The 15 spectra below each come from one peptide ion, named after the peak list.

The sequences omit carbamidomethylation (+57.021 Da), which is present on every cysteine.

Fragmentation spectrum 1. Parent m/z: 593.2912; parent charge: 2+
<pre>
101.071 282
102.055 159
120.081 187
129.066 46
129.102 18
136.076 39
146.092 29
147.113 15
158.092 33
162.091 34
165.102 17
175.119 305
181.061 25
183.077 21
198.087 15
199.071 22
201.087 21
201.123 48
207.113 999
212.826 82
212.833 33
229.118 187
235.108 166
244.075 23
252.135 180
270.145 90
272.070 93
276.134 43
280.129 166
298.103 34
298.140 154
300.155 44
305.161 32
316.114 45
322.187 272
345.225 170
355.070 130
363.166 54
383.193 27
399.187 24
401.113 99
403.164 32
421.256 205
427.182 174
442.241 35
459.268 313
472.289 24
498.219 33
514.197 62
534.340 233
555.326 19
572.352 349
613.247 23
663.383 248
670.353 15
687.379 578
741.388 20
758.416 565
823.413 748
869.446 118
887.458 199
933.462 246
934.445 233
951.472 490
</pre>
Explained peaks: 101.071: imm. Q; 102.055: imm. E; 120.081: imm. F; 158.092: y1-NH3; 175.119: y1; 207.113: a2; 235.108: b2; 276.134: internal FQ; 305.161: y2-NH3; 322.187: y2; 363.166: b3; 403.164: internal CEL; 421.256: y3; 534.340: y4; 663.383: y5; 823.413: y6; 933.462: y7-H2O; 934.445: y7-NH3; 951.472: y7
Call: SFQCELVFR [almost certain]
Modified residues: only the fixed ones
Theoretical neutral mass: 1184.5648 Da
Intensity explained: 53%
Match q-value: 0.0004

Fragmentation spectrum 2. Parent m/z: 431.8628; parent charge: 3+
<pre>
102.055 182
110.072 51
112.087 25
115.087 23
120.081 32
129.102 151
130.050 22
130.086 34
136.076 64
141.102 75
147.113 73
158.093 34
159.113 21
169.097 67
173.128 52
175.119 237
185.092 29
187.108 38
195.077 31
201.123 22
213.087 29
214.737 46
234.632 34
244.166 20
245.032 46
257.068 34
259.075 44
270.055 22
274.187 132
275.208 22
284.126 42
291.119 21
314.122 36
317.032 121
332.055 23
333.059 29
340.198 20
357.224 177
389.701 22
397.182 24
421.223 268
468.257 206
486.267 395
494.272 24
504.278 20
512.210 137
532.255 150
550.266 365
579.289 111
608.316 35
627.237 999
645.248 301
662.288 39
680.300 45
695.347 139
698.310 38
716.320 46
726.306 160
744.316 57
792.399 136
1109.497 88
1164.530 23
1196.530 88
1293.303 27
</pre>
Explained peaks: 102.055: a1; 112.087: imm. R-NH3; 158.093: y1-NH3; 175.119: y1; 274.187: y2; 314.122: b5-H2O++; 357.224: y3-CH4SO; 397.182: b3-H2O; 421.223: y3; 486.267: y4-CH4SO; 512.210: b4-H2O; 532.255: y4-H2O; 550.266: y4; 627.237: b5-H2O; 645.248: b5; 716.320: a6; 726.306: b6-H2O; 744.316: b6; 1164.530: y9
Call: EERDDVEM[Oxidation]VR [almost certain]
Modified residues: oxidation on M8
Theoretical neutral mass: 1292.5667 Da
Intensity explained: 61%
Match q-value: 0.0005

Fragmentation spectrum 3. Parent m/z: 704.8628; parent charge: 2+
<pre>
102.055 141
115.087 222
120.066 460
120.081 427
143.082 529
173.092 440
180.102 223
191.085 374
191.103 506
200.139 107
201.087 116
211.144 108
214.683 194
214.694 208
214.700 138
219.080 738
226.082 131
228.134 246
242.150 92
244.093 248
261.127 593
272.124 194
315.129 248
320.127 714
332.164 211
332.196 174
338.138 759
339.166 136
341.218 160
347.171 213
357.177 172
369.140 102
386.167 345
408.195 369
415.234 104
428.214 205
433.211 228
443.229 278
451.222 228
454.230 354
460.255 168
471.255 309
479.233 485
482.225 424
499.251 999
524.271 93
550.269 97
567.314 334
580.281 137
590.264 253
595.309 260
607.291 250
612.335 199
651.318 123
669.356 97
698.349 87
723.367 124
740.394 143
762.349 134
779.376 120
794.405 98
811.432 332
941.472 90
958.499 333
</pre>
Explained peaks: 102.055: y1-H2O; 115.087: a2; 120.066: y1; 120.081: imm. F; 143.082: b2; 173.092: y2-H2O; 191.085: internal M[Oxidation]A-CO; 191.103: y2; 200.139: internal NL-CO; 201.087: internal AE; 219.080: internal M[Oxidation]A; 226.082: internal EN-H2O; 228.134: internal NL; 242.150: internal IQ; 244.093: internal EN; 261.127: internal IM[Oxidation]; 272.124: b3; 315.129: internal AEN; 320.127: y3-H2O; 332.164: internal IM[Oxidation]A; 332.196: internal AFI; 338.138: y3; 339.166: internal ENL-H2O; 341.218: internal NLI; 347.171: internal QAF; 357.177: internal ENL; 369.140: b4-NH3; 386.167: b4; 408.195: internal FIM[Oxidation]; 428.214: internal AENL; 433.211: y4-H2O; 451.222: y4; 460.255: internal IQAF; 471.255: a5; 479.233: internal AFIM[Oxidation]; 482.225: b5-NH3; 499.251: b5; 580.281: y5-H2O; 595.309: b6-NH3; 612.335: b6; 651.318: y6-H2O; 723.367: b7-NH3; 740.394: b7; 779.376: y7-H2O; 794.405: b8-NH3; 811.432: b8; 941.472: b9-NH3; 958.499: b9
Call: AAENLIQAFIM[Oxidation]AT [almost certain]
Modified residues: oxidation on M11
Theoretical neutral mass: 1407.7068 Da
Intensity explained: 83%
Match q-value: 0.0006

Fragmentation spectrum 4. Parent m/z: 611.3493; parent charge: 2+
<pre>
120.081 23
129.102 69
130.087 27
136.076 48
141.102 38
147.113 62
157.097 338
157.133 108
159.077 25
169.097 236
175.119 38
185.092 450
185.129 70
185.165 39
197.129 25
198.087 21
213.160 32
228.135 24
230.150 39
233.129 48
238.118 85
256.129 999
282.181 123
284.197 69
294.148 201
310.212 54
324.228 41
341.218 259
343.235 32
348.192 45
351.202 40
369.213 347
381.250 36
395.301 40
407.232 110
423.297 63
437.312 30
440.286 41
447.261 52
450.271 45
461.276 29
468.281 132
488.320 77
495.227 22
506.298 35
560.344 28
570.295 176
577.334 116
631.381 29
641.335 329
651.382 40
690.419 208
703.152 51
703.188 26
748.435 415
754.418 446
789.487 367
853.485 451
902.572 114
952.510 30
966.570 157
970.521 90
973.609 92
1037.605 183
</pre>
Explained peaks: 129.102: y1-H2O; 130.087: y1-NH3; 136.076: imm. Y; 141.102: internal PA-CO; 147.113: y1; 157.097: a2; 157.133: internal AI-CO; 169.097: internal PA; 185.092: b2; 185.129: internal AI; 185.165: internal IV-CO; 213.160: internal IV; 228.135: a3; 230.150: y2-CH4SO; 238.118: b3-H2O; 256.129: b3; 282.181: internal PAI; 284.197: internal AIV; 294.148: y2; 341.218: a4; 343.235: y3-CH4SO; 348.192: internal IAY; 351.202: b4-H2O; 369.213: b4; 381.250: internal PAIV; 407.232: y3; 440.286: a5; 447.261: internal VIAY; 450.271: b5-H2O; 461.276: internal IAYL; 468.281: b5; 495.227: internal AYLM[Oxidation]; 506.298: y4-CH4SO; 570.295: y4; 577.334: y5-CH4SO; 641.335: y5; 690.419: y6-CH4SO; 754.418: y6; 789.487: y7-CH4SO; 853.485: y7; 902.572: y8-CH4SO; 966.570: y8; 973.609: y9-CH4SO; 1037.605: y9
Call: SPAIVIAYLM[Oxidation]K [almost certain]
Modified residues: oxidation on M10
Theoretical neutral mass: 1220.6839 Da
Intensity explained: 85%
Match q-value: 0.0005

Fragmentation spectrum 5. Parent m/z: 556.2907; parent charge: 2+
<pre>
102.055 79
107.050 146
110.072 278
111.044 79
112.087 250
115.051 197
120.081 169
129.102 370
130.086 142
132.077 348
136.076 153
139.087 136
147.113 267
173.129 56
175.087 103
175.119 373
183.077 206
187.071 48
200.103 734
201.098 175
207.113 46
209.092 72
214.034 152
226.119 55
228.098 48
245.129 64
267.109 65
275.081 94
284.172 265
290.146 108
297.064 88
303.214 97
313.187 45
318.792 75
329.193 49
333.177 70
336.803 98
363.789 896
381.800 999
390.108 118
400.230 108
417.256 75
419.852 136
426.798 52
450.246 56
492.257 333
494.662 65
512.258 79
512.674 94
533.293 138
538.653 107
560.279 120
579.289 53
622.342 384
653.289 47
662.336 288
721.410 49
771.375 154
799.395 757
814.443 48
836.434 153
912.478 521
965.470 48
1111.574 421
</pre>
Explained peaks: 102.055: imm. E; 110.072: imm. H; 129.102: y1-H2O; 130.086: y1-NH3; 147.113: y1; 183.077: b2-NH3; 200.103: b2; 290.146: b5++; 313.187: b3; 333.177: y3; 450.246: b4; 512.258: y9-NH3++; 533.293: y5; 579.289: b5; 662.336: y6; 799.395: y7; 836.434: b8; 912.478: y8; 965.470: b9; 1111.574: parent
Call: AQIHESLGEK [almost certain]
Modified residues: none
Theoretical neutral mass: 1110.5669 Da
Intensity explained: 40%
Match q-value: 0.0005

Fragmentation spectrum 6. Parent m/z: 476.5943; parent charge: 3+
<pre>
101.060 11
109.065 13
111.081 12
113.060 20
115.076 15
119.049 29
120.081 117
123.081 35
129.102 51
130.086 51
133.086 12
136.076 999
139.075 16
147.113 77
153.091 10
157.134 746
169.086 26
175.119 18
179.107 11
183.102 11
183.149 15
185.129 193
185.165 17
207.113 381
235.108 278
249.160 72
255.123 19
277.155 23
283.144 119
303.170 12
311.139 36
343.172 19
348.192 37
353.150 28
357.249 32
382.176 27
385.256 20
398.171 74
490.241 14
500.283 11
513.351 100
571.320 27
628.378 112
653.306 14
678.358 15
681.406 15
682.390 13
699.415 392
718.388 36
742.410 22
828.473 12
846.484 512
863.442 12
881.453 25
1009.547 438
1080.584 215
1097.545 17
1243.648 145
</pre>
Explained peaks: 120.081: imm. F; 129.102: y1-H2O; 130.086: y1-NH3; 136.076: imm. Y; 147.113: y1; 157.134: a2; 185.129: b2; 207.113: internal YA-CO; 235.108: internal YA; 249.160: internal LY-CO; 277.155: internal LY; 283.144: internal YF-CO; 311.139: internal YF; 343.172: internal ADR; 348.192: b3; 357.249: y3; 382.176: internal AYF; 398.171: internal YAY; 490.241: internal FADR; 513.351: y4; 628.378: y5; 681.406: y6-H2O; 682.390: y6-NH3; 699.415: y6; 828.473: y7-H2O; 846.484: y7; 1009.547: y8; 1080.584: y9; 1243.648: y10
Call: ALYAYFADRPLK [almost certain]
Modified residues: none
Theoretical neutral mass: 1426.7609 Da
Intensity explained: 91%
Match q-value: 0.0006

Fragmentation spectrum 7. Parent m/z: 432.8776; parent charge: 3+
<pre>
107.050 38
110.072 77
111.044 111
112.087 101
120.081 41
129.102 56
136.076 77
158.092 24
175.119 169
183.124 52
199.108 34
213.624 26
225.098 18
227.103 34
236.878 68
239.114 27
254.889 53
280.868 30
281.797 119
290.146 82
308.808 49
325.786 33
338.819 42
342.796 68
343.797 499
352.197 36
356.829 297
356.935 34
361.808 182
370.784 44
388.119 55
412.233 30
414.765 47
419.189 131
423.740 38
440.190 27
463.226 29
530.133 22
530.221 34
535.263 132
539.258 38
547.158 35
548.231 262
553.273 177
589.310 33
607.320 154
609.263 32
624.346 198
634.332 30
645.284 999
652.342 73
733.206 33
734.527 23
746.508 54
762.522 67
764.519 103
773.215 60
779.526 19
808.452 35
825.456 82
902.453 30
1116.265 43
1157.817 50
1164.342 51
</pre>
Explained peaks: 110.072: imm. H; 112.087: imm. R-NH3; 158.092: y1-NH3; 175.119: y1; 290.146: y2; 352.197: b3; 419.189: y3; 440.190: internal THSN; 530.221: y4-H2O; 535.263: b5-H2O; 548.231: y4; 553.273: b5; 624.346: a6; 634.332: b6-H2O; 645.284: y5; 652.342: b6
Call: LTHSNVPEEDR [almost certain]
Modified residues: none
Theoretical neutral mass: 1295.6106 Da
Intensity explained: 44%
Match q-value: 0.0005

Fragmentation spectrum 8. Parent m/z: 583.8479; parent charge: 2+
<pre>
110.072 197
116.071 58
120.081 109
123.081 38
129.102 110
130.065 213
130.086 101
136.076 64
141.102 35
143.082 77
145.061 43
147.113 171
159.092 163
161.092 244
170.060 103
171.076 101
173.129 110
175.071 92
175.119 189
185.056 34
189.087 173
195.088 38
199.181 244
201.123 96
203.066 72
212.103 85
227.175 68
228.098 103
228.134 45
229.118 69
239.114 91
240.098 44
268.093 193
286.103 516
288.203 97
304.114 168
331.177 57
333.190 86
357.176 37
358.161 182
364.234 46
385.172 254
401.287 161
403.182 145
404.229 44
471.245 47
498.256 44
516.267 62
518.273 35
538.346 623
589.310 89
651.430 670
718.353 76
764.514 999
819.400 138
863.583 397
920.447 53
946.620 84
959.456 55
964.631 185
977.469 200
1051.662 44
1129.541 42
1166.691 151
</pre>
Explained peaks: 110.072: imm. H; 161.092: internal ST-CO; 171.076: internal ST-H2O; 173.129: internal TV-CO; 175.071: a2; 175.119: y1; 185.056: b2-H2O; 189.087: internal ST; 199.181: internal LL-CO; 201.123: internal TV; 203.066: b2; 227.175: internal LL; 286.103: b3-H2O; 288.203: y2; 304.114: b3; 364.234: internal LLH; 385.172: b4-H2O; 401.287: y3; 403.182: b4; 498.256: b5-H2O; 516.267: b5; 538.346: y4; 651.430: y5; 764.514: y6; 863.583: y7; 946.620: y8-H2O; 964.631: y8; 1051.662: y9; 1166.691: parent
Call: DSTVLLHLLR [almost certain]
Modified residues: none
Theoretical neutral mass: 1165.6819 Da
Intensity explained: 67%
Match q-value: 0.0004

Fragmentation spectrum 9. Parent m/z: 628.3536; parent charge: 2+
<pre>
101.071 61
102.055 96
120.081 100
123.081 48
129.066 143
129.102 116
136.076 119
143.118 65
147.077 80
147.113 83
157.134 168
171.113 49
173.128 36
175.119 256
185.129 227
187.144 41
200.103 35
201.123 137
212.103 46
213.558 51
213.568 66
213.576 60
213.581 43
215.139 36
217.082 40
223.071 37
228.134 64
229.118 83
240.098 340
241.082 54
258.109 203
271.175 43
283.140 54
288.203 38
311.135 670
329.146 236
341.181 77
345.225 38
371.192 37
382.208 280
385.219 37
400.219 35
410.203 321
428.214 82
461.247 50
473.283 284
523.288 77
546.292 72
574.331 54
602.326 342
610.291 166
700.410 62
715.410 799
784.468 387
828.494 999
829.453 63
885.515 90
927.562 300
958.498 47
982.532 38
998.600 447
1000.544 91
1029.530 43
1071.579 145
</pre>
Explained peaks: 101.071: imm. Q; 102.055: a1; 129.066: internal GA; 143.118: internal AV-CO; 171.113: internal AV; 175.119: y1; 200.103: internal QA; 240.098: b2-H2O; 241.082: b2-NH3; 258.109: b2; 311.135: b3-H2O; 329.146: b3; 345.225: y3; 371.192: internal LEGA; 400.219: a4; 410.203: b4-H2O; 428.214: b4; 473.283: y5; 523.288: b5-H2O; 602.326: y6; 715.410: y7; 828.494: y8; 927.562: y9; 998.600: y10
Call: EQAVILEGAAVR [almost certain]
Modified residues: none
Theoretical neutral mass: 1254.6932 Da
Intensity explained: 63%
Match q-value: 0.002

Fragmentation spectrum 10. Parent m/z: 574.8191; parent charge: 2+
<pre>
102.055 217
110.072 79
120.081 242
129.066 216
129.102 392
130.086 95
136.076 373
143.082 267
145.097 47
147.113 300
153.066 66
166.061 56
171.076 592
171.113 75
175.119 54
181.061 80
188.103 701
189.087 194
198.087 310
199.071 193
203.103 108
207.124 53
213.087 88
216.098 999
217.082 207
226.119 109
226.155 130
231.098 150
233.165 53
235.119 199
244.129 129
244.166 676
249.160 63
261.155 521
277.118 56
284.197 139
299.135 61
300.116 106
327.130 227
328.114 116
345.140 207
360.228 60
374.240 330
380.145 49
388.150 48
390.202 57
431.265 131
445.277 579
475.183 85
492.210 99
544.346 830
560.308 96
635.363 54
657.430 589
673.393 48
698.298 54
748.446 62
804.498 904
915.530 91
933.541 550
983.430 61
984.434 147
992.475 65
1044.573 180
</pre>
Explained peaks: 102.055: imm. E; 120.081: imm. F; 129.102: y1-H2O; 130.086: y1-NH3; 147.113: y1; 171.113: internal VA; 188.103: a2; 198.087: b2-H2O; 199.071: b2-NH3; 203.103: internal TE-CO; 213.087: internal TE-H2O; 216.098: b2; 231.098: internal TE; 244.129: y2-NH3; 261.155: y2; 277.118: internal EF; 284.197: internal IVA; 327.130: b3-H2O; 328.114: b3-NH3; 345.140: b3; 360.228: internal FIV; 374.240: y3; 390.202: internal EFI; 431.265: internal FIVA; 445.277: y4; 475.183: b4-NH3; 492.210: b4; 544.346: y5; 657.430: y6; 804.498: y7; 915.530: y8-H2O; 933.541: y8
Call: NTEFIVALNK [almost certain]
Modified residues: none
Theoretical neutral mass: 1147.6237 Da
Intensity explained: 68%
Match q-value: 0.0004

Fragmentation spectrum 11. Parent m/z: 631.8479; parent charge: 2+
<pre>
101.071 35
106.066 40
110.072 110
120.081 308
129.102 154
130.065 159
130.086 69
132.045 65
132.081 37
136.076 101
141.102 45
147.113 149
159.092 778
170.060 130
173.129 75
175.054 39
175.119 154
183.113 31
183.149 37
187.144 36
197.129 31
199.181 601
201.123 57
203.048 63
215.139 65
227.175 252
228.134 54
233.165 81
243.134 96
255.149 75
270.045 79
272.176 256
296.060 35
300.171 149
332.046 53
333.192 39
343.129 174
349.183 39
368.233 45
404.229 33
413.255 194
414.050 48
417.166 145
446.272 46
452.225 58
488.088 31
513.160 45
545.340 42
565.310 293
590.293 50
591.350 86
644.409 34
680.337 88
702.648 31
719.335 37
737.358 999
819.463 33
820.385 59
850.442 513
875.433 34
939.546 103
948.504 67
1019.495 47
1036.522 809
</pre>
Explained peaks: 136.076: imm. Y; 159.092: imm. W; 175.119: y1; 199.181: a2; 227.175: b2; 228.134: internal LN; 272.176: internal IW-CO; 300.171: internal IW; 413.255: b3; 452.225: y3; 565.310: y4; 680.337: y5; 737.358: y6; 850.442: y7; 1019.495: y8-NH3; 1036.522: y8
Call: IIWLGDLNYR [almost certain]
Modified residues: none
Theoretical neutral mass: 1261.6819 Da
Intensity explained: 61%
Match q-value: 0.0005

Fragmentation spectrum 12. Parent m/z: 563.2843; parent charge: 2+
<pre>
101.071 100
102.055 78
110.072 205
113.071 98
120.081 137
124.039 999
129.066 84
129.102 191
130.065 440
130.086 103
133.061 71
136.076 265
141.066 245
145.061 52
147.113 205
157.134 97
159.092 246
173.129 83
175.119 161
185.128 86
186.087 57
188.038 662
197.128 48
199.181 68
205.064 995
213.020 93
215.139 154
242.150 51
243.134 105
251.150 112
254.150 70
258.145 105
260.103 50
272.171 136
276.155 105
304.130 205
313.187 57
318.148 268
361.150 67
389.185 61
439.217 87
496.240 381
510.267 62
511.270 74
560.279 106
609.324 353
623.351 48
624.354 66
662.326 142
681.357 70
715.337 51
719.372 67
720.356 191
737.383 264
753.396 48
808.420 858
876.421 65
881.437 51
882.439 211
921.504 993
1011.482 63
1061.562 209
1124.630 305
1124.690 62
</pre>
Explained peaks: 101.071: imm. Q; 102.055: imm. E; 129.102: y1-H2O; 130.086: y1-NH3; 136.076: imm. Y; 141.066: b2-CH4SO; 147.113: y1; 157.134: internal LA-CO; 185.128: internal LA; 205.064: b2; 242.150: internal QL; 254.150: b3-CH4SO; 258.145: y2-H2O; 276.155: y2; 313.187: internal LAQ; 318.148: b3; 389.185: b4; 439.217: y3; 496.240: y4; 609.324: y5; 623.351: b7-CH4SO; 719.372: y6-H2O; 720.356: y6-NH3; 737.383: y6; 808.420: y7; 921.504: y8
Call: GM[Oxidation]LAQLGYEK [almost certain]
Modified residues: oxidation on M2
Theoretical neutral mass: 1124.5536 Da
Intensity explained: 52%
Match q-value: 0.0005

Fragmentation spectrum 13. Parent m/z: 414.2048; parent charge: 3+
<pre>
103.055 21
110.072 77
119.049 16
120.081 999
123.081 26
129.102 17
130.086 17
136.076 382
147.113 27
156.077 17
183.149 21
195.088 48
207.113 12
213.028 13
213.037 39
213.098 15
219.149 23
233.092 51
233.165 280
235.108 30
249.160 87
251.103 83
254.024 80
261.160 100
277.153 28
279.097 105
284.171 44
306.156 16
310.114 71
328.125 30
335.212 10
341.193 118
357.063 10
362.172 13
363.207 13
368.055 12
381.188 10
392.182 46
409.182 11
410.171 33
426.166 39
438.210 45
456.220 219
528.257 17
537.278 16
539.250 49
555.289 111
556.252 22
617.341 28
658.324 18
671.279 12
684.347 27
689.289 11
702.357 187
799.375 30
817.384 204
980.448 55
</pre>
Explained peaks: 110.072: imm. H; 120.081: imm. F; 129.102: y1-H2O; 130.086: y1-NH3; 136.076: imm. Y; 147.113: y1; 195.088: internal GH; 233.165: a2; 249.160: internal LY-CO; 251.103: internal YD-CO; 261.160: b2; 277.153: internal LY; 279.097: internal YD; 284.171: y2; 310.114: internal DGH; 341.193: y3; 362.172: internal DFV; 392.182: internal LYD; 409.182: internal VDGH; 426.166: internal YDF; 438.210: y4-H2O; 456.220: y4; 537.278: y5-H2O; 539.250: b4; 555.289: y5; 684.347: y6-H2O; 702.357: y6; 799.375: y7-H2O; 817.384: y7; 980.448: y8
Call: FLYDFVDGHK [almost certain]
Modified residues: none
Theoretical neutral mass: 1239.5924 Da
Intensity explained: 85%
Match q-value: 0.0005

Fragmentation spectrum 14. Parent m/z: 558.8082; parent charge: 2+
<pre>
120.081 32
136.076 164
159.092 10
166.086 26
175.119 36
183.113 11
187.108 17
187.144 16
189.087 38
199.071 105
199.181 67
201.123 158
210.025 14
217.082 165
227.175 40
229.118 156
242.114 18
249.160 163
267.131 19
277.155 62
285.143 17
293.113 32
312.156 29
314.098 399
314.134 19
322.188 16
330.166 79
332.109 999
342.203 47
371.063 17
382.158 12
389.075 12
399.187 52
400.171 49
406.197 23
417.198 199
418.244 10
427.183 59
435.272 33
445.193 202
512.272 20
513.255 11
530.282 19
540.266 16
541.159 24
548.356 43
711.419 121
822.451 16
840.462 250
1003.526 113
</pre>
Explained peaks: 120.081: imm. F; 136.076: imm. Y; 175.119: y1; 249.160: a2; 277.155: b2; 322.188: y2; 406.197: b3; 418.244: y3-NH3; 435.272: y3; 548.356: y4; 711.419: y5; 822.451: y6-H2O; 840.462: y6; 1003.526: y7
Call: IYEYILFR [almost certain]
Modified residues: none
Theoretical neutral mass: 1115.6015 Da
Intensity explained: 25%
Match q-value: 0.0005

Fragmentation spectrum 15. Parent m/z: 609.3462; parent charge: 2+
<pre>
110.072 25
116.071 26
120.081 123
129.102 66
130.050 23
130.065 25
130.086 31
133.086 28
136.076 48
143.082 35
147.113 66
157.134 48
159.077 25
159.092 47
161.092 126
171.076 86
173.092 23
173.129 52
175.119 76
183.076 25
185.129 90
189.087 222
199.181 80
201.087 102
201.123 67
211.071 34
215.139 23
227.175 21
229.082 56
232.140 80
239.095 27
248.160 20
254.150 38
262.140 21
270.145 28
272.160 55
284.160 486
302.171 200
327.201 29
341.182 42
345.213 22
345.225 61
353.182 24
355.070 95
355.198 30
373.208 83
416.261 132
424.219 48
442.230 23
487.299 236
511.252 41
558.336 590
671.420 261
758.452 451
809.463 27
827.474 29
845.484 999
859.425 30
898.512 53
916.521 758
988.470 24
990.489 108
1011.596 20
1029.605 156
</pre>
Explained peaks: 143.082: internal AA; 157.134: internal LA-CO; 159.077: internal AS; 161.092: a2; 171.076: b2-H2O; 173.129: internal SL-CO; 175.119: y1; 185.129: internal LA; 189.087: b2; 201.123: internal SL; 232.140: y2; 254.150: internal SLA-H2O; 272.160: internal SLA; 284.160: b3-H2O; 302.171: b3; 327.201: internal IAAA; 345.213: a4; 345.225: y3; 355.198: b4-H2O; 373.208: b4; 416.261: y4; 442.230: b5-H2O; 487.299: y5; 558.336: y6; 671.420: y7; 758.452: y8; 827.474: y9-H2O; 845.484: y9; 898.512: y10-H2O; 916.521: y10; 1011.596: y11-H2O; 1029.605: y11
Call: TSLASSIAAALGR [almost certain]
Modified residues: none
Theoretical neutral mass: 1216.6776 Da
Intensity explained: 80%
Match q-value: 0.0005

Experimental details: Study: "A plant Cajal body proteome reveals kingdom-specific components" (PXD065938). Organism of origin: Nicotiana benthamiana. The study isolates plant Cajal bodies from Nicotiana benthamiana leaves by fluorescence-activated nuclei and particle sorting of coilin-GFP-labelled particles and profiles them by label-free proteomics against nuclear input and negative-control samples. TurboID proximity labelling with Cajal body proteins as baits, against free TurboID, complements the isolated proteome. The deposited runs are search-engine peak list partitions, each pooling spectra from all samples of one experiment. The peptides result from digestion with trypsin. The peak lists were processed by MaxQuant, which moves fragments of known charge to their 1+ m/z.